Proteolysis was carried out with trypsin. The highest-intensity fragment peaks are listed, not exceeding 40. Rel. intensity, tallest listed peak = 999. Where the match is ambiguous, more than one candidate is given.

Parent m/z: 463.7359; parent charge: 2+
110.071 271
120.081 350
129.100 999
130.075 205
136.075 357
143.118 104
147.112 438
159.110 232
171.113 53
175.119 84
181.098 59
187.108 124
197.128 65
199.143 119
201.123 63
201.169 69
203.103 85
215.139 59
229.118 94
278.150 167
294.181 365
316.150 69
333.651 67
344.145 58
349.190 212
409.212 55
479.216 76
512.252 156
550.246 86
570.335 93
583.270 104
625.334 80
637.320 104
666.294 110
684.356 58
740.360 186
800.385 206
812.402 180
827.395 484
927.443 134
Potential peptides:
1. VSDLYAMK (prob. 99%)
Modifications: none
Molecular formula: C41H67N9O13S
Calculated monoisotopic mass: 925.4579 Da
Error: -0.7 ppm
Share of listed intensity explained: 51%
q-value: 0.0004
Observed mass: 925.457 Da
Residues whose order the peaks leave open: none
Peak labels:
110.071 271 unassigned
120.081 350 unassigned
129.100 999 y1-H2O
130.075 205 unassigned
136.075 357 immonium Y
143.118 104 unassigned
147.112 438 y1
159.110 232 a2
171.113 53 unassigned
175.119 84 unassigned
181.098 59 unassigned
187.108 124 b2
197.128 65 unassigned
199.143 119 unassigned
201.123 63 unassigned
201.169 69 unassigned
203.103 85 unassigned
215.139 59 unassigned
229.118 94 unassigned
278.150 167 y2
294.181 365 unassigned
316.150 69 internal SDL
333.651 67 unassigned
344.145 58 unassigned
349.190 212 y3
409.212 55 unassigned
479.216 76 unassigned
512.252 156 y4
550.246 86 unassigned
570.335 93 unassigned
583.270 104 unassigned
625.334 80 y5
637.320 104 unassigned
666.294 110 unassigned
684.356 58 unassigned
740.360 186 y6
800.385 206 unassigned
812.402 180 unassigned
827.395 484 y7
927.443 134 unassigned